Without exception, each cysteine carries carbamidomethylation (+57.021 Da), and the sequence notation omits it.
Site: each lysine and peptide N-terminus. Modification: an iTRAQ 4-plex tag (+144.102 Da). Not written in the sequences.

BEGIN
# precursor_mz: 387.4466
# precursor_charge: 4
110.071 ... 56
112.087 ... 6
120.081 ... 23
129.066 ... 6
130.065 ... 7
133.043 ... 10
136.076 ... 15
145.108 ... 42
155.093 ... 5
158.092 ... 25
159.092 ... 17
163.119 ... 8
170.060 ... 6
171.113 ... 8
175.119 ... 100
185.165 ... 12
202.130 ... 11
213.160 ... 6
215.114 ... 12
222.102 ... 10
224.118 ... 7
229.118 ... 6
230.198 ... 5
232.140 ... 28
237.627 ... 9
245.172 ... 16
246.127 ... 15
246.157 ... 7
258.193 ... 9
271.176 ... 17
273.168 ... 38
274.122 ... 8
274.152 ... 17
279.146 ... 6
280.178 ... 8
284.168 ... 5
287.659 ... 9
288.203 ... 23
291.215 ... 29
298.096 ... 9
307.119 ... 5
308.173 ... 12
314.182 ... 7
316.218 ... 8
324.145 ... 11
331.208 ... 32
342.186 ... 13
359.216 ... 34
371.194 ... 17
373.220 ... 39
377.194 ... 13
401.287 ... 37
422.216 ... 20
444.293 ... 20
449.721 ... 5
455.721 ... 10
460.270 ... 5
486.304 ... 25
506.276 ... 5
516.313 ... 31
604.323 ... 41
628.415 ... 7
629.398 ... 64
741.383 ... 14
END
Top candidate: YNPTWHCIVGR [confident, 99%]
Mods: only the fixed ones
Elemental formula: C67[13C]3H103N20[15N]O17S
Monoisotopic mass: 1545.7633 Da
Precursor mass error: -3.8 ppm
Share of listed intensity explained: 43%
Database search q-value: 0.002
Neutral mass: 1545.757 Da
Residues whose order the peaks leave open: P3-W5
Peak annotations: 175.12 y1, 232.14 y2, 331.21 y3, 444.29 y4, 604.32 y5, 741.38 y6, 371.19 y6^2+, 308.17 b1, 422.22 b2, 158.09 y1-17, 215.11 y2-17, 314.18 y3-17, 455.72 y7-17^2+, 280.18 a1, 110.07 imm H, 112.09 imm R-17, 133.04 imm C(cam), 136.08 imm Y, 159.09 imm W, 145.11 intact tag

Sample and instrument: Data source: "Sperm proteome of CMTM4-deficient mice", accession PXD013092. Biological source: Mus musculus. Recorded for this sample: material: sperm; itraq mix: Cmtm4 knockout and wild type. The protease used was trypsin. Spectrometer: Q Exactive.